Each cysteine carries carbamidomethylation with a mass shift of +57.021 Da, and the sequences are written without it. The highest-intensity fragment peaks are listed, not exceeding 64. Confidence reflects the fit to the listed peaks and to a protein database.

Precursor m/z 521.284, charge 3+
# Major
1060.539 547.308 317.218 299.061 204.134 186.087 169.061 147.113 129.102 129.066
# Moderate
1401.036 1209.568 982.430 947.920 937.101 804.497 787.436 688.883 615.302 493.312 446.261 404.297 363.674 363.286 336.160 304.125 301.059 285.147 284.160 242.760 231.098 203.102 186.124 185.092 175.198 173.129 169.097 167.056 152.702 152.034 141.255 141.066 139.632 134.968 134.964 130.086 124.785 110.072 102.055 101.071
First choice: GQICRVTTVTEIGK
Estimated probability: 0.99
Bond coverage: 7 of 13 | Protein match: Coatomer subunit alpha (Copa, Q8CIE6) | Protein's organism: Mus musculus | Precursor neutral mass: 1560.830 Da | Order taken from the database: G1-Q2, I3-R5, V6-V9
Ions assigned:
  204.134 y2
  169.061 b2-NH3
  129.102 y1-H2O
  186.087 b2
  317.218 y3
  147.113 y1
  547.308 y5
  130.086 y1-NH3
  186.124 y2-H2O
  203.102 TT internal
  102.055 immonium E
  688.883 y12 2+
  101.071 immonium Q
  231.098 TE internal
  446.261 y4
  615.302 b5
  185.092 TT-H2O internal

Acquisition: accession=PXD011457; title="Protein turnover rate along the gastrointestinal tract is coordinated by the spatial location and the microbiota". The sample was taken from Mus musculus. Conditions of this sample: fraction: SAX fraction pH 11. Digestion enzyme: trypsin. Which fragmentation method? HCD.